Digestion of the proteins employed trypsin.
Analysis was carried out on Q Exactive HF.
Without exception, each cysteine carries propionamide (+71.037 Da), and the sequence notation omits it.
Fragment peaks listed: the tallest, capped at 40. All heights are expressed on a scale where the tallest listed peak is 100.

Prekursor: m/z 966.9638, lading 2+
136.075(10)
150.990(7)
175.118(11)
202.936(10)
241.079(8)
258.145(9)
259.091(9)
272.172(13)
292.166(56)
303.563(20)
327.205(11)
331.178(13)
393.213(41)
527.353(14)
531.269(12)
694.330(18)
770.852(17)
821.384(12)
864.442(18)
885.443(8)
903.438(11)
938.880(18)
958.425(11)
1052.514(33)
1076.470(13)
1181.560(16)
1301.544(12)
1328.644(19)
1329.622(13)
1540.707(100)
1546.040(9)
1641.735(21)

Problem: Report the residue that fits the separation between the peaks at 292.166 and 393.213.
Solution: It works out to 101.047, which fits threonine (T) (residue mass 101.048).

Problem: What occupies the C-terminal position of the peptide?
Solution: Arginine [R].

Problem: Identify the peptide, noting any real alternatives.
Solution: YKTPDFESTGLYGAMPR
Match probability: 0.99
Lower-ranked matches: nothing close

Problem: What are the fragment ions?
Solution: imm. Y (136.075) | y1 (175.118) | y2 (272.172) | b2 (292.166) | internal KTP (327.205) | b3 (393.213) | y5 (531.269) | y6 (694.330) | y14 2+ (770.852) | y15 2+ (821.384) | y8 (864.442) | y16 2+ (885.443) | y10 (1052.514) | y11 (1181.560) | y12 (1328.644) | y14 (1540.707) | y15 (1641.735)

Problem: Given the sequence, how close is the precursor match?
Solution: m/z (calc) = 966.9617; error = +2.2 ppm.

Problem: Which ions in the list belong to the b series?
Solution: b2 and b3.